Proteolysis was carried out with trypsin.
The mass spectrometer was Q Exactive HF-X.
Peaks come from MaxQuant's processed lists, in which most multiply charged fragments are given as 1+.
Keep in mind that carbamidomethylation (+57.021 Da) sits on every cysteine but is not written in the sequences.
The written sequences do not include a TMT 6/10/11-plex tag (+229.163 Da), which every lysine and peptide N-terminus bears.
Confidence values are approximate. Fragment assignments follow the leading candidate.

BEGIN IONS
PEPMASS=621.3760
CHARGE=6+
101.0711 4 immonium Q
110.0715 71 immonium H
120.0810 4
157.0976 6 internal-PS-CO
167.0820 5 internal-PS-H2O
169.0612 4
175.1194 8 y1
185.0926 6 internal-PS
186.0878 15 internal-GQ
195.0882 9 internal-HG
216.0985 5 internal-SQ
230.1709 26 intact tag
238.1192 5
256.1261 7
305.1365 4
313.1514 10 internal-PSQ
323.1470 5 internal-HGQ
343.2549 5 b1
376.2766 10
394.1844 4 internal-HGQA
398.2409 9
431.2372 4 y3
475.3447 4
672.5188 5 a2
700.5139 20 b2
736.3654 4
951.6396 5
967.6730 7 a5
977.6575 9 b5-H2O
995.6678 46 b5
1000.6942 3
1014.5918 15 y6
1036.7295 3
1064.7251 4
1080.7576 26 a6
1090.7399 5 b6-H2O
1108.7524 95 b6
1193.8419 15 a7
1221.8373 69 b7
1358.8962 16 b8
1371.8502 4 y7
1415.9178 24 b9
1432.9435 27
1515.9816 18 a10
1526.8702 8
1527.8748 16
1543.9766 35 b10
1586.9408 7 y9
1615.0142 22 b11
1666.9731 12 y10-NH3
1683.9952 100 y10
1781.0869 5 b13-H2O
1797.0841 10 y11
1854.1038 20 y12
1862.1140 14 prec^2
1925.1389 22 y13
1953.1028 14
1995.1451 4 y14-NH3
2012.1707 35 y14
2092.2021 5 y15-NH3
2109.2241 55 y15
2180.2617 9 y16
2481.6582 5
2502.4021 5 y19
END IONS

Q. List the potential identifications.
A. LKPPTLIHGQAPSAGLPSQKPKEQQR
P(correct): 99%

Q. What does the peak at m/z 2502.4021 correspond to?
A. What appears at m/z 2502.4021 is y19, namely the last 19 residues (HGQAPSAGLPSQKPKEQQR), charge 1+.

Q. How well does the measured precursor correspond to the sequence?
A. Error -0.2 ppm vs. calculated m/z 621.3761.